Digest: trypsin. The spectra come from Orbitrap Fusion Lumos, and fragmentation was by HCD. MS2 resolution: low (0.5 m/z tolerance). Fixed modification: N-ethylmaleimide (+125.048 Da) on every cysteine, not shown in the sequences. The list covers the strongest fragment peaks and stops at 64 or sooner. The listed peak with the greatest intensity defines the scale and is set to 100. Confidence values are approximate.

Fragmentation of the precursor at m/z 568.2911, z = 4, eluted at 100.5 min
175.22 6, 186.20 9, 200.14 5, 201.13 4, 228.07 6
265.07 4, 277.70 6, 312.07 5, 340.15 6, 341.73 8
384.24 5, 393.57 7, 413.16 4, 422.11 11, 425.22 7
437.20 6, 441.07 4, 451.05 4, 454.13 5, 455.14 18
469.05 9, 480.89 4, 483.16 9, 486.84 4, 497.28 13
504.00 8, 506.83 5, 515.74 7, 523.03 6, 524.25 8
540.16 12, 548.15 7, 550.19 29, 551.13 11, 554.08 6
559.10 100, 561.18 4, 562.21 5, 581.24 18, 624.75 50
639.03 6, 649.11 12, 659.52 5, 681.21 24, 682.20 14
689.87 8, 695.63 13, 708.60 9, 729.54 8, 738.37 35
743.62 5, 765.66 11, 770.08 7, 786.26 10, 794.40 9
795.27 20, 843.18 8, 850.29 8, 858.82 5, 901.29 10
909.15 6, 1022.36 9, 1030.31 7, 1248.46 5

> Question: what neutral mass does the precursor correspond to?
(m/z − 1.00728) × 4 = 2269.135 Da.

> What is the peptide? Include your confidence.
{"GKPSIAQLNLSMEMMDVLHR": "firm, 99%"}

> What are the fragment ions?
265.07 (b3-18), 277.70 (b6(2+)), 312.07 (y2), 341.73 (b7(2+)), 425.22 (y3), 451.05 (y7(2+)), 455.14 (b9(2+) or a5), 483.16 (b5), 515.74 (y8(2+)), 524.25 (y4), 554.08 (b6), 581.24 (y9(2+)), 624.75 (y10(2+)), 639.03 (y5), 681.21 (y11(2+)), 695.63 (y18(3+)), 738.37 (y12(2+)), 770.08 (y6), 786.26 (y13-17(2+) or y13-18(2+)), 795.27 (b8), 858.82 (y14(2+)), 901.29 (y7), 1022.36 (b10), 1030.31 (y8), 1248.46 (y10)

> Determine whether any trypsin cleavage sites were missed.
No missed cleavages.

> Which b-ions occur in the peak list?
b5, b6, b7, b8 and b10.

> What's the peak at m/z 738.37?
m/z 738.37 is due to y12(2+), that is, the last 12 residues (NLSMEMMDVLHR), charge 2+.

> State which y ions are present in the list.
y2, y3, y4, y5, y6, y7, y8, y9, y10, y11, y12, y14 and y18.